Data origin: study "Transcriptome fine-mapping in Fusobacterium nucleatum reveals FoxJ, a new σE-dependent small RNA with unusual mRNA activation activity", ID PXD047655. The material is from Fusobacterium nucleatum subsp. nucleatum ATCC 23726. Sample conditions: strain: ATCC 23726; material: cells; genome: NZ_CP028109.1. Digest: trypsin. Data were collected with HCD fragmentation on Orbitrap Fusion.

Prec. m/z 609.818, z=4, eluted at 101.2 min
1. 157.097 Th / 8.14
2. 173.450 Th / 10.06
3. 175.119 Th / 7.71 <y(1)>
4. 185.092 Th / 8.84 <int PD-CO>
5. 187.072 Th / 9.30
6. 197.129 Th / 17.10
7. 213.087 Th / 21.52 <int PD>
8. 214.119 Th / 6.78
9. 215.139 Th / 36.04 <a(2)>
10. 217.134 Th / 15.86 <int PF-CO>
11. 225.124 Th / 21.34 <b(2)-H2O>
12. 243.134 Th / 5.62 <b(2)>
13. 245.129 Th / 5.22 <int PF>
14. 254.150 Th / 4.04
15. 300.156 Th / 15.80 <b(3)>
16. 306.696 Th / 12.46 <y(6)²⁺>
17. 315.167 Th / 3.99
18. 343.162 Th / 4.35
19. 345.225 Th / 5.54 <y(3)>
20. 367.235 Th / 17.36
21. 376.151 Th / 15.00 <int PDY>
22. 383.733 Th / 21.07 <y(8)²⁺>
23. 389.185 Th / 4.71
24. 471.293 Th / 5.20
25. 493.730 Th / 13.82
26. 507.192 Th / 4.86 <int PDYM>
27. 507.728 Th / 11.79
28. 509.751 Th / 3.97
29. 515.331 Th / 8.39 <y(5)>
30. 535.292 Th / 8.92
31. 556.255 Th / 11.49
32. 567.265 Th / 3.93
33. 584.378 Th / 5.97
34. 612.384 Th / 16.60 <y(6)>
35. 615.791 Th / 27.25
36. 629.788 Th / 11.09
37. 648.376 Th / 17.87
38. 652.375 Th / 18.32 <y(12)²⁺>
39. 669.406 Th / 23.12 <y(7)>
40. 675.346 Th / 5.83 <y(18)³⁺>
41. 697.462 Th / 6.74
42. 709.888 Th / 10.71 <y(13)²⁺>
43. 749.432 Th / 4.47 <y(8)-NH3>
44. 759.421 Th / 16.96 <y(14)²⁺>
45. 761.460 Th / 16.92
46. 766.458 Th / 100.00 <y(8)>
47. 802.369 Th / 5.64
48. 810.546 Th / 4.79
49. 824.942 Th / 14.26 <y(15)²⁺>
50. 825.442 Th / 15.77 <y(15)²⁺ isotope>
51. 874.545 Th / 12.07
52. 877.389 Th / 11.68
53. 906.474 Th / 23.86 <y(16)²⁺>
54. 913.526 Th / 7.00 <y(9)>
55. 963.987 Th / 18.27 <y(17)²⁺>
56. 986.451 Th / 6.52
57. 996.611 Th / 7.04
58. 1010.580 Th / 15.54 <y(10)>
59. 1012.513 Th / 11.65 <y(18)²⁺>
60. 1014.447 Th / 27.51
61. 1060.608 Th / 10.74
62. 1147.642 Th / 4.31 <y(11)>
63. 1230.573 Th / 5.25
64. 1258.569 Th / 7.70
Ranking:
1. ELGIPDYMVDRHPFPGPGLGIR 99%
PTMs: none
Molecular formula: C111H170N30O30S
Backbone bonds with an ion: 18 of 21
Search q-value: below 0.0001
Protein match: GMP synthase [glutamine-hydrolyzing] (guaA, Q8RDR4)
Position in protein: 377-398
Organism: Fusobacterium nucleatum
Precursor neutral mass: 2435.243 Da
Residues whose order the peaks leave open: E1-L2, G18-L19, G20-I21
Looks chimeric with: GVGELLLM(ox)QIK [z=2] - 157.10 = b(2), 214.12 = b(3), 343.16 = b(4), 535.29 = y(4), 648.38 = y(5), 761.46 = y(6), 874.55 = y(7), 1060.61 = y(9)